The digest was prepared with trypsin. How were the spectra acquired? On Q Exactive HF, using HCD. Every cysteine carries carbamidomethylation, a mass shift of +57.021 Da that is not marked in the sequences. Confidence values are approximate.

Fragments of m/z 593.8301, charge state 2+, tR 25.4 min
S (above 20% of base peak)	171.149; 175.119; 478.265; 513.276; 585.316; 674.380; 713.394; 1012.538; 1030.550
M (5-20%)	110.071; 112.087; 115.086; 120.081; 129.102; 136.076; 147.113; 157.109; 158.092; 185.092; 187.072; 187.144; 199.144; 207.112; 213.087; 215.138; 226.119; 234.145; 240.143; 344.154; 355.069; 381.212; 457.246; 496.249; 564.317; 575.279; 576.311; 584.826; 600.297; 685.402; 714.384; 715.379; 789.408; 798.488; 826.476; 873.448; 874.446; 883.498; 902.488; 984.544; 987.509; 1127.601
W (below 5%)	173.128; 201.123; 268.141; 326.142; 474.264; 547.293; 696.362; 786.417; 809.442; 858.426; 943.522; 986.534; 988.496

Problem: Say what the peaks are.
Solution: 112.09: R-NH3 immonium, 157.11: y1-H2O, 158.09: y1-NH3, 173.13: internal SI-CO, 175.12: y1, 187.07: internal GE, 201.12: internal SI, 268.14: b2-NH3, 344.15: y3-NH3, 474.26: y4, 496.25: b4-NH3, 513.28: b4, 584.83: precursor-H2O 2+, 585.32: precursor-NH3 2+, 674.38: y6, 696.36: b6-NH3, 713.39: b6, 789.41: y7, 809.44: b7-NH3, 826.48: b7, 883.50: b8, 902.49: y8, 984.54: a9, 1012.54: b9, 1030.55: y9

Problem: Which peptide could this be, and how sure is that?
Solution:
* RQLDSILGER (prob. 0.99)

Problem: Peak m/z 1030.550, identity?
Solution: That's y9 at m/z 1030.550, in other words the last 9 residues (QLDSILGER), charge 1+.

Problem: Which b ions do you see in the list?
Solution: b4, b6, b7, b8 and b9.

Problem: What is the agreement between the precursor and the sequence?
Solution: Calculation gives m/z 593.8306, hence an error of -0.8 ppm.

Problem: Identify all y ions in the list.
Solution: y1, y4, y6, y7, y8 and y9.